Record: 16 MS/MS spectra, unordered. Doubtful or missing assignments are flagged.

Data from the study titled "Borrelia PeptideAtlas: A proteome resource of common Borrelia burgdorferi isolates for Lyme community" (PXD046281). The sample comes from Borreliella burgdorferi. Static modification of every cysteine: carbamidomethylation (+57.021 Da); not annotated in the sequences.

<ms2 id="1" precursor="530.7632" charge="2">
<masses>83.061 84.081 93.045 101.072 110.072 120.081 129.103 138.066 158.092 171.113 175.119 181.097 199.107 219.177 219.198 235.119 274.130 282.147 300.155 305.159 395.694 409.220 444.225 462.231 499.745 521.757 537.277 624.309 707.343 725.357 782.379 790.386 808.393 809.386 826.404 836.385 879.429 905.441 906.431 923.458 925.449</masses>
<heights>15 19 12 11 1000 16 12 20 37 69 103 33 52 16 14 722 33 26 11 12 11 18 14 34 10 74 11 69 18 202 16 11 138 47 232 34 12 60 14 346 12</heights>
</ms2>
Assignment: no reliable match

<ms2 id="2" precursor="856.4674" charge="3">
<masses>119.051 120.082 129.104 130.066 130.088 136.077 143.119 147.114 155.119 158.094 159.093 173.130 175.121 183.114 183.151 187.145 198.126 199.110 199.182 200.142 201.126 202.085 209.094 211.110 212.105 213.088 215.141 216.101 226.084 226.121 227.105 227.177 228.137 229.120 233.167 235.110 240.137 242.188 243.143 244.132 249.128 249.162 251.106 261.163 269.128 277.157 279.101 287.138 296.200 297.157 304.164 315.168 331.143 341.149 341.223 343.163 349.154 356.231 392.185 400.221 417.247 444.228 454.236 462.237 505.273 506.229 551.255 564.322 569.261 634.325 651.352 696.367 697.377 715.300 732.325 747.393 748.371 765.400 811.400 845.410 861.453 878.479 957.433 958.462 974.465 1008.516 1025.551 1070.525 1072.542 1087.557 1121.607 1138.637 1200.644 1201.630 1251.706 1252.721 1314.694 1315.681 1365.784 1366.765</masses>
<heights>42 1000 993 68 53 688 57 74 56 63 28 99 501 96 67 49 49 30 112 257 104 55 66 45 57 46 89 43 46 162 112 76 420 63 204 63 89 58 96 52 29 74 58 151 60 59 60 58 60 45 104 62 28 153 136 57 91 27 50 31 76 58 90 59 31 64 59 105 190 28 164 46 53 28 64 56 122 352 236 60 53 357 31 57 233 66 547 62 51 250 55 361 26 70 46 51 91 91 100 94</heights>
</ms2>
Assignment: none found

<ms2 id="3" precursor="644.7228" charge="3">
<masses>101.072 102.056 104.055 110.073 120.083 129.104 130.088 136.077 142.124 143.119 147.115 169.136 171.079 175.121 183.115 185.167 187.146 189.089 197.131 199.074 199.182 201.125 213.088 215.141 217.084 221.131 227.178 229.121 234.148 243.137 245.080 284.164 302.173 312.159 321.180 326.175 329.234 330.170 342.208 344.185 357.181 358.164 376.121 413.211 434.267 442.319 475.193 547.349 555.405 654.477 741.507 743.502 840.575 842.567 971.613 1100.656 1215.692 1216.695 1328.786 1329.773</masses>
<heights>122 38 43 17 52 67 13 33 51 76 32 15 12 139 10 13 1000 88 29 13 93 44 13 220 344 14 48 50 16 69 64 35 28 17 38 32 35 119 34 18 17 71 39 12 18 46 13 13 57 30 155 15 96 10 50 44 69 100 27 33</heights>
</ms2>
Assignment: no reliable match

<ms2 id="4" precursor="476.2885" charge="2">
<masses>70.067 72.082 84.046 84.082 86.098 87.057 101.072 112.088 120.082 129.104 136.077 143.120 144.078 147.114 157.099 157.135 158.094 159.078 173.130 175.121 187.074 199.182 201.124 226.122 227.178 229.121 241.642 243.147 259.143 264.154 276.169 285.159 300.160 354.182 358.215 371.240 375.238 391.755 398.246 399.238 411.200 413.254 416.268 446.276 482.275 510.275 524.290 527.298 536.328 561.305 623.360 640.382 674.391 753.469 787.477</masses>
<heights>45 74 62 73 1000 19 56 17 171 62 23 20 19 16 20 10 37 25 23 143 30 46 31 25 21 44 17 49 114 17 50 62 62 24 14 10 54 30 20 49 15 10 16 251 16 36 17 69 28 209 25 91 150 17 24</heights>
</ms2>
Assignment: KFIN[+0.9840]IWK via the M+2 peak 0.98
PTMs: deamidation on N4
Chemical formula: C48H72N10O10
Order taken from the database: K1-F2, I5-W6
What each peak is: {"84.082": "immonium K-NH3", "86.098": "immonium L/I", "120.082": "immonium F", "129.104": "y1-H2O", "147.114": "y1", "201.124": "internal IN[+0.9840]-CO", "229.121": "internal IN[+0.9840]", "259.143": "b2-NH3", "276.169": "b2", "371.240": "b3-H2O", "446.276": "y3", "561.305": "y4", "674.391": "y5"}

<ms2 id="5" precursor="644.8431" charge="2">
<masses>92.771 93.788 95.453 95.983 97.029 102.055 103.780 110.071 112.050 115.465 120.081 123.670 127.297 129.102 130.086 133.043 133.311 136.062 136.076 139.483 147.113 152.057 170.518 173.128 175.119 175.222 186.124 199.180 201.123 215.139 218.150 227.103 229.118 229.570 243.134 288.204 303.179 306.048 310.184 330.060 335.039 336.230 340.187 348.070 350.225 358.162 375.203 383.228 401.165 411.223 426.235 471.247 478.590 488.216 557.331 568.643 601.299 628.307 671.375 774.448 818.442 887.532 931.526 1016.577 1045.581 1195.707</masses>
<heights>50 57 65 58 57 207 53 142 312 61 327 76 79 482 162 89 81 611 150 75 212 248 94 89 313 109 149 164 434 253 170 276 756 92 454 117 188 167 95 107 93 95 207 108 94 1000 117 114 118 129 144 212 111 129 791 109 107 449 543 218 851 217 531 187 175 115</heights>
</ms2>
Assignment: no reliable match

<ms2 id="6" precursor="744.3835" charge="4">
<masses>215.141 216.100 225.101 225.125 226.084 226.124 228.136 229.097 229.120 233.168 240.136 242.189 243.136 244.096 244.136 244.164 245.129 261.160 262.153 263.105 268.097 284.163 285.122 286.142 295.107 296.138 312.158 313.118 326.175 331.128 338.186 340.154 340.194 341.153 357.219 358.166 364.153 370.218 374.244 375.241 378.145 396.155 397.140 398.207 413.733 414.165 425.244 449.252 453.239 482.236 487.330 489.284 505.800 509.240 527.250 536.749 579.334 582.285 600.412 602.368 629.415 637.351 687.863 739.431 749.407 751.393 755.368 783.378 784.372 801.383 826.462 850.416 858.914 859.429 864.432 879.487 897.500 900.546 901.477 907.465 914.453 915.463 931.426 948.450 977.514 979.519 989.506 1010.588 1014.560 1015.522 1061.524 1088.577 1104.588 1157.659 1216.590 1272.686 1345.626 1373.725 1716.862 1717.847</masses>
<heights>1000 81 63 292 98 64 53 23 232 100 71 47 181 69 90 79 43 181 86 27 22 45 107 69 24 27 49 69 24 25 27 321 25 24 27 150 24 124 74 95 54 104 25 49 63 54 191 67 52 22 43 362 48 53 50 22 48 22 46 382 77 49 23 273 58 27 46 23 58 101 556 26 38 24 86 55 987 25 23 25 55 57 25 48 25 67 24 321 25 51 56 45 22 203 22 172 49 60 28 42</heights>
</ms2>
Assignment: unidentified

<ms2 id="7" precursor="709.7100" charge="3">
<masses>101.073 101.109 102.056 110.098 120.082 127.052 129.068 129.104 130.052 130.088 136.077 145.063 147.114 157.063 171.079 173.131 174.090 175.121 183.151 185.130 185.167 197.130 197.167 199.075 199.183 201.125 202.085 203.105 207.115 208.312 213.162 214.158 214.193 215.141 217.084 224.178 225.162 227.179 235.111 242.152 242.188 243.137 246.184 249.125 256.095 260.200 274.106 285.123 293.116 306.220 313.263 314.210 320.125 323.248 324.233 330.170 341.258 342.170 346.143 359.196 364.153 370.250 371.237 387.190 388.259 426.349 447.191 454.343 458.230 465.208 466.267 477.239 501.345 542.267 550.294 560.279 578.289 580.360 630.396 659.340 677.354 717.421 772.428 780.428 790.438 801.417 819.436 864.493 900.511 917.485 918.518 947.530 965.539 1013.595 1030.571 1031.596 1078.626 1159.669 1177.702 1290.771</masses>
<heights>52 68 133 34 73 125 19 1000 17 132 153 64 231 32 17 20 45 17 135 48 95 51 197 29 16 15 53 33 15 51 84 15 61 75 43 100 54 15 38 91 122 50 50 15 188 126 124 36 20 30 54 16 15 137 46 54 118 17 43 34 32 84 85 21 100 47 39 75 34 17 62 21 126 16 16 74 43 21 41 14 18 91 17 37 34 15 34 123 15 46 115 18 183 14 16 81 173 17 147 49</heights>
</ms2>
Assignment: no reliable match

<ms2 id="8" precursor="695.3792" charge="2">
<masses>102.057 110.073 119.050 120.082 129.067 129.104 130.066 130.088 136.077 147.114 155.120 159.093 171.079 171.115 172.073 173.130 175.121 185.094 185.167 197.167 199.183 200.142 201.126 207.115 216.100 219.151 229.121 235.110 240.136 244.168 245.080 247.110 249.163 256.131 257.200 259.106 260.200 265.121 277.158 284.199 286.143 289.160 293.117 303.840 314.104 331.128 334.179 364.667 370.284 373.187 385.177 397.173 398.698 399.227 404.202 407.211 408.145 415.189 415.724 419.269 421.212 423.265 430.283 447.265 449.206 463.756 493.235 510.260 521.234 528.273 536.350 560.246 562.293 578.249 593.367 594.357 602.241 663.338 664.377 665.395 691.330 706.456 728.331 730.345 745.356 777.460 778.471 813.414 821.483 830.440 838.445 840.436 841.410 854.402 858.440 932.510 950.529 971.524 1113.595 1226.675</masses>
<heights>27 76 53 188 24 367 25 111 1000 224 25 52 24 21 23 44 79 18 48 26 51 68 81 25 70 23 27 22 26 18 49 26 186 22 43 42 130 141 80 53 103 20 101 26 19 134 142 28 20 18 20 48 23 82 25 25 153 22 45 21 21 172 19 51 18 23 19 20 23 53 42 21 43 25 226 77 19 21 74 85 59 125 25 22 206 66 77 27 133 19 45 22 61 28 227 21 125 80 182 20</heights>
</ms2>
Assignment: [+42.0106]-IYKN[+0.9840]YEIIYK 0.85; or IYK[+42.0106]N[+0.9840]YEIIYK 0.05
The peaks do not settle the modification site.
PTMs: acetylation on the N-terminus and deamidation on N4
Chemical formula: C68H100N12O19
Order taken from the database: I1-K3, I8-Y9
What each peak is (top candidate): {"102.057": "immonium E", "129.104": "y1-H2O", "130.088": "y1-NH3", "136.077": "immonium Y", "147.114": "y1", "408.145": "internal N[+0.9840]YE", "419.269": "a3", "423.265": "y3", "447.265": "b3", "521.234": "internal N[+0.9840]YEI", "536.350": "y4", "562.293": "b4", "665.395": "y5", "854.402": "b6"}

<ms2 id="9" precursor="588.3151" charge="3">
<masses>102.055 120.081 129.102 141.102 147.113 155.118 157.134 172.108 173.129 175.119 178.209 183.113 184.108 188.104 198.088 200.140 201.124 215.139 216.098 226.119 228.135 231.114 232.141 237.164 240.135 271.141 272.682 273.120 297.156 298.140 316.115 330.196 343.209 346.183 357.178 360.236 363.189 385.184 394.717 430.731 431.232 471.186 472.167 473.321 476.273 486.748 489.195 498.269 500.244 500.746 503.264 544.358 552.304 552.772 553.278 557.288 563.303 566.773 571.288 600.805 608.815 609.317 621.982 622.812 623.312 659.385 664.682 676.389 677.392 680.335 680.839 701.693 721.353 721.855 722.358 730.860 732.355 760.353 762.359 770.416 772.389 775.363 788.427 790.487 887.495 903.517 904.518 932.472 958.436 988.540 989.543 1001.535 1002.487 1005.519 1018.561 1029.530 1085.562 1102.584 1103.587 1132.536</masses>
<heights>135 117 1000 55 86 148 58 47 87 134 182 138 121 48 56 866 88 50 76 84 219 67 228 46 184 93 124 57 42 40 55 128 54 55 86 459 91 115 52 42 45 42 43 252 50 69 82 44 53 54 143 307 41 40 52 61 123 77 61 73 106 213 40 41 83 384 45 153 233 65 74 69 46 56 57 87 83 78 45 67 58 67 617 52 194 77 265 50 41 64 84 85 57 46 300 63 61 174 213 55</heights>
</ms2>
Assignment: [+42.0106]-ELLHNINIDN[+0.9840]QLRK 0.90
PTMs: acetylation on the N-terminus and deamidation on N10
Chemical formula: C76H127N23O25
Order taken from the database: E1-I6, Q11-R13
What each peak is: {"102.055": "immonium E", "129.102": "y1-H2O", "147.113": "y1", "200.140": "y3-NH3++", "272.682": "y4++", "330.196": "y5++", "357.178": "internal N[+0.9840]QL", "544.358": "y4", "659.385": "y5", "722.358": "b12-NH3++", "887.495": "y7", "989.543": "b8", "1001.535": "y8"}

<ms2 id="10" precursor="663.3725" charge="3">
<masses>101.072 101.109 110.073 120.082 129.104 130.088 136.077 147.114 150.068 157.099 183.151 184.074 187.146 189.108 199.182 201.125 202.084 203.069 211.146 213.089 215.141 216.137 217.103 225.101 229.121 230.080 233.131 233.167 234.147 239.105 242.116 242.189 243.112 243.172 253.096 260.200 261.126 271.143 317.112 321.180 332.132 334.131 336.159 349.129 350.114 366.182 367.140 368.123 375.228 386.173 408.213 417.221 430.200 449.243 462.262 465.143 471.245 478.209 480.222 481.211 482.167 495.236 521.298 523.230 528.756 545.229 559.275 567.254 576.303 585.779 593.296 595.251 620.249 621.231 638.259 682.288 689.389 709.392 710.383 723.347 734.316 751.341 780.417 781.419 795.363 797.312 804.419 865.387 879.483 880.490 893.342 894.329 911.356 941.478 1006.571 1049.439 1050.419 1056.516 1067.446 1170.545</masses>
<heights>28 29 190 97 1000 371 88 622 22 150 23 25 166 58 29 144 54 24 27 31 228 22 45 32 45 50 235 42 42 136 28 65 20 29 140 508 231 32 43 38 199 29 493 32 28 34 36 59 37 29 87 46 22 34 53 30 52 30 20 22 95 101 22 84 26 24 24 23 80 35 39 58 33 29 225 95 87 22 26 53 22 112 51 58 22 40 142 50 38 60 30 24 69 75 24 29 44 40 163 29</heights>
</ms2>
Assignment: unidentified

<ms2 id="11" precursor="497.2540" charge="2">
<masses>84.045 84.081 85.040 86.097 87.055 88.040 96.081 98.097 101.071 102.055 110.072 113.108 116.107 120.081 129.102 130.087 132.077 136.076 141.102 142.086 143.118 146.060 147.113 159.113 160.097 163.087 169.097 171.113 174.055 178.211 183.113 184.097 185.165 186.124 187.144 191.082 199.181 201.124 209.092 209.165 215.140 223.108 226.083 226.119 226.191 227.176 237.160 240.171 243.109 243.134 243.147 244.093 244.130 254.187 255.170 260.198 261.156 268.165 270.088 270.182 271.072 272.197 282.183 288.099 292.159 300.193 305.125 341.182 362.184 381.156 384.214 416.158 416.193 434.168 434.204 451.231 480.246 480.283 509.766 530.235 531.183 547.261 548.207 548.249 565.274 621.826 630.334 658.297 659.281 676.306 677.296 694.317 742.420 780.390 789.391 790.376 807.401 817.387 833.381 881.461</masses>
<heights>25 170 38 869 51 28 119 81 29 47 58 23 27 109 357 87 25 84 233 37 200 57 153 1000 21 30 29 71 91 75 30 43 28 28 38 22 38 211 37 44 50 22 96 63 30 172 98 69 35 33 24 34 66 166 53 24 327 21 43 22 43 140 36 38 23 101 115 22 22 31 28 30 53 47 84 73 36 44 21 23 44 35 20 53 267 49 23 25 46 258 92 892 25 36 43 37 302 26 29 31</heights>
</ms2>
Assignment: ISVEN[+0.9840]RM[+15.9949]K 0.75; or ISVENR[+0.9840]M[+15.9949]K 0.25
The peaks do not settle the modification site.
What each peak is (top candidate): {"84.045": "immonium E-H2O", "84.081": "immonium K-NH3", "86.097": "immonium L/I", "102.055": "immonium E", "129.102": "y1-H2O", "130.087": "y1-NH3", "147.113": "y1", "183.113": "b2-H2O", "201.124": "b2", "272.197": "a3", "282.183": "b3-H2O", "300.193": "b3", "547.261": "y4-H2O", "548.207": "internal EN[+0.9840]RM[+15.9949]", "548.249": "y4-NH3", "565.274": "y4", "676.306": "y5-H2O", "677.296": "y5-NH3", "694.317": "y5"}

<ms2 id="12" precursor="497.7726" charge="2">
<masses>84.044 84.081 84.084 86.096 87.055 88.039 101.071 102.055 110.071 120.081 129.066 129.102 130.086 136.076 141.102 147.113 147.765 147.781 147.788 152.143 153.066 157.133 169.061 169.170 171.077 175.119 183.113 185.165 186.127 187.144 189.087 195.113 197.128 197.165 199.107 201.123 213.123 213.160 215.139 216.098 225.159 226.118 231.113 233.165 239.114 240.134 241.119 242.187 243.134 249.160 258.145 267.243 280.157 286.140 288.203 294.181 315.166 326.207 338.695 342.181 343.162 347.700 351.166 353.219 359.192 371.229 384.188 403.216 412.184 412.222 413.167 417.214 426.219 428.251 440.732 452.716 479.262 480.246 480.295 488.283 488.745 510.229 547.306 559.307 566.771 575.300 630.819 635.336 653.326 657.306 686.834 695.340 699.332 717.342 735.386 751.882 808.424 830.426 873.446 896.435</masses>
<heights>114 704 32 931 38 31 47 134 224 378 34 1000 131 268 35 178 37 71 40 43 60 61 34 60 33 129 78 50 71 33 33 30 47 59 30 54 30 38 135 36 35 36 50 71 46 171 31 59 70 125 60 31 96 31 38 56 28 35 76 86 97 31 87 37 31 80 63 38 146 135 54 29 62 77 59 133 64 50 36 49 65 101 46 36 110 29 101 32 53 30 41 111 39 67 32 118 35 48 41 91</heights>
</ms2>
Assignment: KELLTM[+15.9949]DK via the M+1 peak 0.90
PTMs: oxidation on M6
Chemical formula: C42H76N10O15S
Order taken from the database: K1-E2, T5-D7
What each peak is: {"84.044": "immonium E-H2O", "84.081": "immonium K-NH3", "86.096": "immonium L/I", "88.039": "immonium D", "102.055": "immonium E", "129.102": "y1-H2O", "130.086": "y1-NH3", "147.113": "y1", "240.134": "b2-H2O", "241.119": "b2-NH3", "258.145": "b2", "353.219": "b3-H2O", "371.229": "b3", "488.745": "parent-NH3++", "510.229": "y4", "559.307": "y5-CH4SO", "830.426": "b7-NH3"}

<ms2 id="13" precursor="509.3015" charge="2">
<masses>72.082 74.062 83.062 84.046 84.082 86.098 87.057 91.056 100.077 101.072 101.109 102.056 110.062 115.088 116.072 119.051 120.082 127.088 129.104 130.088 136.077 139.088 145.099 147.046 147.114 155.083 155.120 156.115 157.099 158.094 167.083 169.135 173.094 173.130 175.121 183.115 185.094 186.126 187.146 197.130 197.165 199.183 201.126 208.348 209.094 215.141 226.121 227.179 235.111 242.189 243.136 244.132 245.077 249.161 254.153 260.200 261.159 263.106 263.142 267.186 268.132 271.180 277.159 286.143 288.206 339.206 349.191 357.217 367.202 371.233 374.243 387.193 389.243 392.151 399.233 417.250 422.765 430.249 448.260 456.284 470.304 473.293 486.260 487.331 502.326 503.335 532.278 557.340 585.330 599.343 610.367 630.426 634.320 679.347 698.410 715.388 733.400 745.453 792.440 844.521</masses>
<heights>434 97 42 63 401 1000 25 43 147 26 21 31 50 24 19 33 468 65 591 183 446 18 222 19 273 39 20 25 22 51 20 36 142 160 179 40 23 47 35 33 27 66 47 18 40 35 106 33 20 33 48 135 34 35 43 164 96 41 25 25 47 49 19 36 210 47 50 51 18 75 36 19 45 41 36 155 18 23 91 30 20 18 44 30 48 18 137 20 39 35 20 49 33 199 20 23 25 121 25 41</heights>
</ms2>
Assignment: [+42.0106]-EVN[+0.9840]KLKNK via the M+2 peak 0.99
PTMs: acetylation on the N-terminus and deamidation on N3
Chemical formula: C44H78N12O15
Order taken from the database: none
What each peak is: {"72.082": "immonium V", "84.046": "immonium E-H2O", "84.082": "immonium K-NH3", "86.098": "immonium L/I", "87.057": "immonium N", "101.109": "immonium K", "102.056": "immonium E", "129.104": "y1-H2O", "130.088": "y1-NH3", "147.114": "y1", "243.136": "a2", "244.132": "y2-NH3", "261.159": "y2", "357.217": "internal N[+0.9840]KL", "371.233": "y3-H2O", "389.243": "y3", "422.765": "y7++", "456.284": "internal VN[+0.9840]KL", "502.326": "y4", "503.335": "y4 isotope", "630.426": "y5", "745.453": "y6", "844.521": "y7"}

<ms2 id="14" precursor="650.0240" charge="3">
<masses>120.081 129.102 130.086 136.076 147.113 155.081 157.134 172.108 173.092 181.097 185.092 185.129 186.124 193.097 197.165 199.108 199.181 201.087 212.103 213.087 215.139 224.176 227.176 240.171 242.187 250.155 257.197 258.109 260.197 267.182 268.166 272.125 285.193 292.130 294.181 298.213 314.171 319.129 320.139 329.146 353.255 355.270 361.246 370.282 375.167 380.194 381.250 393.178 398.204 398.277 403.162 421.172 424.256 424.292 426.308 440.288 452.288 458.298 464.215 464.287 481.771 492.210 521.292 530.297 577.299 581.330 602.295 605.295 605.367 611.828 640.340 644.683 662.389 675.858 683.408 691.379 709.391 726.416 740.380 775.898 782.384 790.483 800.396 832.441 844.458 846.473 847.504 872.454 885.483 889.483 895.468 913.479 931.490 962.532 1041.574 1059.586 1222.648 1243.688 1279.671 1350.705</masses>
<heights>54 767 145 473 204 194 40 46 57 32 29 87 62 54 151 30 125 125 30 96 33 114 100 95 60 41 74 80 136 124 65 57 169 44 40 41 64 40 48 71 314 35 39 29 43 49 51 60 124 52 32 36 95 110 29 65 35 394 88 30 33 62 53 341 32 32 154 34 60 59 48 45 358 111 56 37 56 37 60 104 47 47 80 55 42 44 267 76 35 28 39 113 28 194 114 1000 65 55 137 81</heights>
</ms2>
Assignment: no peptide assigned

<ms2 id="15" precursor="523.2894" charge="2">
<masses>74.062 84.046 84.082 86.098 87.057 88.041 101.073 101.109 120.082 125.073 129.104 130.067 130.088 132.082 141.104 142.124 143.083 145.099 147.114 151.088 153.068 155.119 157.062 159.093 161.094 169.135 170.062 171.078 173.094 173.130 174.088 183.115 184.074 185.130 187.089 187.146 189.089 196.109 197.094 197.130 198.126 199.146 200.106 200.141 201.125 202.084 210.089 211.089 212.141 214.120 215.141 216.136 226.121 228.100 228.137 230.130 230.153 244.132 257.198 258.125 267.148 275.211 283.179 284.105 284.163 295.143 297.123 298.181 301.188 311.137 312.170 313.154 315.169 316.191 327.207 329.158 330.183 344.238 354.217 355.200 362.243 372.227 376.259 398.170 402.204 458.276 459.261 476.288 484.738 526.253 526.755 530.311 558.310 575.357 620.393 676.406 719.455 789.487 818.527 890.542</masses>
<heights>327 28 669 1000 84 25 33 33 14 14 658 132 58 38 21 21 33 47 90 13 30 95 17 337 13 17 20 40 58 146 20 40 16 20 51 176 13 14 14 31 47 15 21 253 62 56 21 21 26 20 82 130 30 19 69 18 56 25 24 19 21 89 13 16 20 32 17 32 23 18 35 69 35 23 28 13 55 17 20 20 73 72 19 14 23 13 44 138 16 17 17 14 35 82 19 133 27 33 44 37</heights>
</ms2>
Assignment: none found

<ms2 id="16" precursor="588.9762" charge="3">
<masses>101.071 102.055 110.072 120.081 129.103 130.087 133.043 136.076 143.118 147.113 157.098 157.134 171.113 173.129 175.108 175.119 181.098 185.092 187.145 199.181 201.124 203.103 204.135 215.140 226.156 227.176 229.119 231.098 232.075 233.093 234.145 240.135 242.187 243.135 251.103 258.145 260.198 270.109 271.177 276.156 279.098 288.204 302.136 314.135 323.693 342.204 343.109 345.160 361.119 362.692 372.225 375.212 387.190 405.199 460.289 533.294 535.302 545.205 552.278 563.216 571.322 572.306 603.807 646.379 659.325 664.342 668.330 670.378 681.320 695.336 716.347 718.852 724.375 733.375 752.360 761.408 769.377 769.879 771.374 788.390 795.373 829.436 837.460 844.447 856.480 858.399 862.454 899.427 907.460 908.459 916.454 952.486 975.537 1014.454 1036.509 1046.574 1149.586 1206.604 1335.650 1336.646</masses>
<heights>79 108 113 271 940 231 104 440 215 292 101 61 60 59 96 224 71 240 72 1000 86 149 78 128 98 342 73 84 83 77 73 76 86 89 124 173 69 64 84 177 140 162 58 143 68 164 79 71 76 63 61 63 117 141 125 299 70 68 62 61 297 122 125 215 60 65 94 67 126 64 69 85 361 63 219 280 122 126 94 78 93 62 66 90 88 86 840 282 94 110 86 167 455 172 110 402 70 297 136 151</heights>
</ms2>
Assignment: LLTTECAITDIKEEK via the M+1 peak 0.99
PTMs: only the fixed ones
Chemical formula: C75H130N18O28S
Order taken from the database: none
What each peak is: {"102.055": "immonium E", "129.103": "y1-H2O", "130.087": "y1-NH3", "133.043": "immonium C(cam)", "147.113": "y1", "187.145": "internal LT-CO", "199.181": "a2", "201.124": "internal DI-CO", "203.103": "y3++", "215.140": "internal LT", "227.176": "b2", "229.119": "internal DI", "231.098": "internal TE", "232.075": "internal CA", "242.187": "internal IK", "258.145": "y2-H2O", "276.156": "y2", "323.693": "y5++", "343.109": "internal ECA-H2O", "345.160": "internal CAI", "361.119": "internal ECA", "387.190": "y3-H2O", "405.199": "y3", "533.294": "y4", "603.807": "y10++", "646.379": "y5", "659.325": "y11-H2O++", "668.330": "y11++", "718.852": "y12++", "761.408": "y6", "769.377": "y13++", "769.879": "y13++ isotope", "771.374": "b7-H2O", "844.447": "y7-H2O", "862.454": "y7", "975.537": "y8", "1046.574": "y9", "1206.604": "y10", "1335.650": "y11", "1336.646": "y11 isotope"}